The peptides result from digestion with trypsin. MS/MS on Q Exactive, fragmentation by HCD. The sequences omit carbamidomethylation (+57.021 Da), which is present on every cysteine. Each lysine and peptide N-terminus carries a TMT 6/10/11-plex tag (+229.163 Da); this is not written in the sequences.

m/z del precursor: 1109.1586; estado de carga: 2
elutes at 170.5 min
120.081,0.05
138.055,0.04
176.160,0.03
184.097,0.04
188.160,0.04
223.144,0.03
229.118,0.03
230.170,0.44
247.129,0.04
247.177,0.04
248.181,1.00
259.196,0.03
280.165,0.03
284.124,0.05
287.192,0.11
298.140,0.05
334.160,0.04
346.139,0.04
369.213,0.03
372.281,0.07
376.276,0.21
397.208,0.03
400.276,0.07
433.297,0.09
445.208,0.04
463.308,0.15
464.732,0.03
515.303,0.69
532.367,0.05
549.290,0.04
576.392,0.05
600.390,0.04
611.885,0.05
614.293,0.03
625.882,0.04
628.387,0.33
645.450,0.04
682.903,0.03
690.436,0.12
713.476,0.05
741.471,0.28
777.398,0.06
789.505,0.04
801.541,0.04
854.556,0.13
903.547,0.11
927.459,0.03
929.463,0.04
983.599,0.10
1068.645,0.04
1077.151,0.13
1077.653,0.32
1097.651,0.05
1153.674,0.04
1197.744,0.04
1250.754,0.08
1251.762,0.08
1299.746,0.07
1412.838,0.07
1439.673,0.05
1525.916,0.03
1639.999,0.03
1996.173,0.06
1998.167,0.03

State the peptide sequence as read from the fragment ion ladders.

In neutral form, the 2+ precursor at m/z 1109.1586 has a mass of 2216.303 Da.

Series: y; read from: C-terminus; start: water plus a proton (19.018):
y1 376.276: +357.258 = K(+229.16)
y2 463.308: +87.032 = S
y3 576.392: +113.084 = L/I
y4 690.436: +114.044 = N
y5 789.505: +99.069 = V
y6 903.547: +114.042 = N
Step from the last y ion to MH+: 1313.76 = a gap that this step does not resolve

b ions in order from the N-terminus, measured from a proton (1.007):
b1 287.192: +286.185 = G with the terminal +229.16
b2 400.276: +113.084 = L/I
b3 515.303: +115.027 = D
b4 628.387: +113.084 = L/I
b5 741.471: +113.084 = L/I
b6 854.556: +113.085 = L/I
b7 983.599: +129.043 = E

The complement of y 903.547 lies 331.17 from b 983.599: a gap that this step does not resolve

So far the sequence reads GLDLLLE[gap 331.17]NVNLSK, with masses in place of the unread parts. L = Leu or Ile.

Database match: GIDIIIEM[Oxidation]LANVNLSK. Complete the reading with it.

Gap 331.17 -> M[Oxidation]LA (331.157)
The whole peptide comes to 2216.286 Da, against 2216.303 measured.

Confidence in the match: strong, 90%
Identified fragments:
- 376.28: y1
- 463.31: y2
- 576.39: y3
- 690.44: y4
- 789.51: y5
- 903.55: y6
- 287.19: b1
- 400.28: b2
- 515.30: b3
- 628.39: b4
- 741.47: b5
- 854.56: b6
- 983.60: b7
- 1299.75: y10-CH4SO
- 1412.84: y11-CH4SO
- 1525.92: y12-CH4SO
- 1250.75: b10-CH4SO
- 259.20: a1
- 372.28: a2
- 600.39: a4
- 713.48: a5
- 1077.15: parent-CH4SO 2+
- 230.17: tag ion
- 1077.65: parent-CH4SO 2+ isotope
- 1251.76: b10-CH4SO isotope